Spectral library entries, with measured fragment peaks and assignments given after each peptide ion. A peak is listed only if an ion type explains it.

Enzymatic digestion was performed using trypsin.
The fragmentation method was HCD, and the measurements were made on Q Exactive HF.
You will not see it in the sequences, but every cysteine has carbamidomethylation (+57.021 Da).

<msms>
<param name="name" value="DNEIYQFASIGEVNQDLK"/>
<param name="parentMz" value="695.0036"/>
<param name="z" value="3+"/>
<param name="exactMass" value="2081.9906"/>
<peak_mz>101.071 120.081 136.075 147.112 187.071 212.066 213.050 230.077 244.091 260.196 292.128 341.107 342.092 358.134 359.118 375.222 405.213 455.176 472.203 486.257 503.280 617.328 635.270 716.393 845.438 902.455 1015.540 1102.574</peak_mz>
<int>14 80 61 16 14 15 16 68 15 25 46 16 17 25 84 15 13 11 36 12 11 43 12 33 18 100 12 20</int>
<annotation>"imm. Q" "imm. F" "imm. Y" "y1" "int. GE" "b2-H2O" "b2-NH3" "b2" "int. NE" "y2" "int. YQ" "b3-H2O" "b3-NH3" "int. NQD" "b3" "y3" "int. IYQ" "b4-NH3" "b4" "y4-NH3" "y4" "y5" "b5" "y6" "y7" "y8" "y9" "y10"</annotation>
</msms>
Confidence: very high

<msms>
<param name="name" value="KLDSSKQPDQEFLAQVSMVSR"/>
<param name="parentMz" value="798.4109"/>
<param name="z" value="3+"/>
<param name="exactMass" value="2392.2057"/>
<peak_mz>101.072 120.081 157.134 175.119 185.128 200.104 213.087 230.114 242.186 258.109 262.152 341.147 357.214 361.219 394.707 470.187 492.260 500.257 531.278 579.293 617.258 628.806 678.363 693.829 702.346 730.341 758.881 769.424 787.434 789.393 806.420 858.926 860.423 877.458 990.543 1137.612 1256.603 1266.637 1606.782</peak_mz>
<int>19 22 6 14 8 6 18 7 6 6 10 24 11 7 6 16 11 8 6 63 7 7 52 9 15 7 7 19 20 13 55 6 8 100 40 21 6 8 9</int>
<annotation>"imm. Q" "imm. F" "int. LA-CO" "y1" "int. LA" "int. AQ" "int. PD" "int. QE-CO" "b2" "int. QE" "y2" "int. QPD" "b3" "y3" "y7-H2O++" "int. PDQE" "y4" "b9++" "b5" "y5" "int. PDQEF" "b11++" "y6" "b12-NH3++" "b12++" "int. PDQEFL" "b13++" "b7-H2O" "b7" "y7-NH3" "y7" "y15-H2O++" "y8-NH3" "y8" "y9" "y10" "b11" "y11" "y14"</annotation>
</msms>
Confidence: very high

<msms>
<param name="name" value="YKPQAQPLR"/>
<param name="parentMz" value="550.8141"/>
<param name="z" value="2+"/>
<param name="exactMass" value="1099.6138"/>
<peak_mz>101.071 101.107 112.087 136.076 158.092 175.119 198.124 226.118 275.137 292.165 297.155 368.230 385.256 396.724 405.234 425.215 469.284 513.313 584.349 695.380 712.408 792.432 809.461</peak_mz>
<int>5 3 9 16 13 65 3 13 3 9 3 3 9 5 33 5 4 4 20 3 10 3 100</int>
<annotation>"imm. Q" "imm. K" "imm. R-NH3" "imm. Y" "y1-NH3" "y1" "int. PQ-CO" "int. PQ" "b2-NH3" "b2" "int. PQA" "y3-NH3" "y3" "y7-NH3++" "y7++" "int. PQAQ" "y8++" "y4" "y5" "y6-NH3" "y6" "y7-NH3" "y7"</annotation>
</msms>
Confidence: very high

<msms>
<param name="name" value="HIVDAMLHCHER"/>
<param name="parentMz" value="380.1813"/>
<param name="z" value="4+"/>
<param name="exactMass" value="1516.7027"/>
<peak_mz>104.053 110.072 112.088 158.092 175.119 223.155 233.140 249.097 251.150 267.108 298.096 304.160 332.207 350.218 369.658 382.192 411.181 426.201 441.220 465.245 491.719 508.290 536.282 584.224 601.250 738.309 851.396</peak_mz>
<int>24 80 3 3 22 42 4 5 100 6 10 7 16 11 45 2 3 14 16 20 4 4 12 5 44 13 3</int>
<annotation>"imm. M" "imm. H" "imm. R-NH3" "y1-NH3" "y1" "a2" "b2-H2O" "int. HE-H2O" "b2" "int. HE" "int. HC" "y2" "b3-H2O" "b3" "y5++" "int. MLH" "int. LHC" "y6++" "y3" "b4" "y7++" "a5" "b5" "y4-NH3" "y4" "y5" "y6"</annotation>
</msms>
Confidence: very high